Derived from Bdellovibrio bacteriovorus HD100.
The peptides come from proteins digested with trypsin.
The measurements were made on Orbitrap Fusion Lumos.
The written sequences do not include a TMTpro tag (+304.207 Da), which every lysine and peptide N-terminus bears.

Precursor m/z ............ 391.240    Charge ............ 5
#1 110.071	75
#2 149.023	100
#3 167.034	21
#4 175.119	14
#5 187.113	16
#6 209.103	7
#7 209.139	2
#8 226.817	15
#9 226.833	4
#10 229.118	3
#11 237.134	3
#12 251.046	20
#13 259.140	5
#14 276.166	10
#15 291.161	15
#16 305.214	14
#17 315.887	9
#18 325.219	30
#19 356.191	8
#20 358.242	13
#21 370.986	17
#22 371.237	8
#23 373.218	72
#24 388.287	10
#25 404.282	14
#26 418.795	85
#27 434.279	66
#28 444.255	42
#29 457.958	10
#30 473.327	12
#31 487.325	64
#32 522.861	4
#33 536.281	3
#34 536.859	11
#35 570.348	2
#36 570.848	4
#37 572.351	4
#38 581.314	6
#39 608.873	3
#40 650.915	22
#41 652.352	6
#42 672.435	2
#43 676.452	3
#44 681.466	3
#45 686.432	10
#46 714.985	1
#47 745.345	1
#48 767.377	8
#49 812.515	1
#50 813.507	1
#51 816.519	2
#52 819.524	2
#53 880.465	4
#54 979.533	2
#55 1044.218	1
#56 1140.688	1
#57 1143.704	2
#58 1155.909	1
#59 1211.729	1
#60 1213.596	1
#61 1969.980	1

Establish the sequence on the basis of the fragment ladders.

A precursor at m/z 391.240 with charge 5+ means a neutral mass of 1951.164 Da.

Start at 19.018 (water plus a proton) and follow the y series from the C-terminus:
y1 175.119: +156.101 = R
y2 276.166: +101.047 = T
y3 373.218: +97.052 = P
y4 444.255: +71.037 = A
y5 581.314: +137.059 = H
y6 652.352: +71.038 = A
y7 767.377: +115.025 = D
y8 880.465: +113.088 = L/I
y9 979.533: +99.068 = V
Spacing between the final y ion and MH+: 972.64 = a gap of unknown composition

Combined: <gap 972.64>VLDAHAPTR. These steps give only the mass of each gap. Mass does not tell L from I, so L stands for either.

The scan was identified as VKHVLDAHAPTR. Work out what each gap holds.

972.64: (tmtpro)-VK(tmtpro)H, 972.637 by calculation
The whole peptide comes to 1951.161 Da, against 1951.164 measured.

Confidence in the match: firm, 99%
Peak labels: 110.071: imm. H | 175.119: y(1)+ | 187.113: y(3)++ | 209.103: int. AH | 209.139: int. HV-CO | 229.118: int. LD | 237.134: int. HV | 259.140: y(2)-NH3+ | 276.166: y(2)+ | 291.161: y(5)++ | 305.214: intact tag | 325.219: b(3)+++ | 356.191: y(3)-NH3+ | 358.242: b(4)+++ | 373.218: y(3)+ | 404.282: b(1)+ | 418.795: b(2)++ | 434.279: b(6)+++ | 444.255: y(4)+ | 457.958: b(7)+++ | 487.325: b(3)++ | 536.859: b(4)++ | 581.314: y(5)+ | 650.915: b(6)++ | 652.352: y(6)+ | 686.432: b(7)++ | 767.377: y(7)+ | 880.465: y(8)+ | 979.533: y(9)+